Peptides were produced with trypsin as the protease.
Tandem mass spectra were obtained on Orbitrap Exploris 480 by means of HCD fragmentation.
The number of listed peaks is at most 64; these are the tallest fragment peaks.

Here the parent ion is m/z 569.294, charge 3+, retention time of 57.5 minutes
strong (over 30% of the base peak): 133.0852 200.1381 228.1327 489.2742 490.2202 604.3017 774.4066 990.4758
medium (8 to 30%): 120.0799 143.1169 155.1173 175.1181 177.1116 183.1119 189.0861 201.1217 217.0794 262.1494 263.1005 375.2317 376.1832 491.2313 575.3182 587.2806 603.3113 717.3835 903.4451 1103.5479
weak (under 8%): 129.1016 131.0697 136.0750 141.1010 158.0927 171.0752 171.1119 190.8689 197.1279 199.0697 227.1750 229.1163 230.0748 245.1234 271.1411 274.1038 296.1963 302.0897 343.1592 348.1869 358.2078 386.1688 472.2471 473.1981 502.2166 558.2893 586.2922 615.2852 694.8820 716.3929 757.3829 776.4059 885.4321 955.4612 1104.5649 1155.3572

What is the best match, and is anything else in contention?
NIFDIISEGLDNLSR - confident

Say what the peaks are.
175.1181 = y1 | 262.1494 = y2 | 375.2317 = y3 | 489.2742 = y4 | 604.3017 = y5 | 717.3835 = y6 | 774.4066 = y7 | 903.4451 = y8 | 990.4758 = y9 | 1103.5479 = y10 | 228.1327 = b2 | 490.2202 = b4 | 603.3113 = b5 | 716.3929 = b6 | 158.0927 = y1-NH3 | 245.1234 = y2-NH3 | 358.2078 = y3-NH3 | 472.2471 = y4-NH3 | 587.2806 = y5-NH3 | 757.3829 = y7-NH3 | 885.4321 = y8-H2O | 473.1981 = b4-NH3 | 200.1381 = a2 | 575.3182 = a5 | 143.1169 = internal GL-CO | 171.1119 = internal GL | 183.1119 = internal IS-H2O | 189.0861 = internal SE-CO | 199.0697 = internal SE-H2O | 201.1217 = internal IS | 217.0794 = internal SE | 227.1750 = internal II | 229.1163 = internal DI | 230.0748 = internal DN | 263.1005 = internal FD | 274.1038 = internal SEG | 343.1592 = internal LDN | 376.1832 = internal IFD | 120.0799 = immonium F

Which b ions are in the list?
b2, b4, b5 and b6.

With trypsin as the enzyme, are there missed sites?
None were missed.

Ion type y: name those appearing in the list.
y1, y2, y3, y4, y5, y6, y7, y8, y9 and y10.

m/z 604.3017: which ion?
The ion y5 gives the peak at m/z 604.3017; it corresponds to the last 5 residues (DNLSR), charge 1+.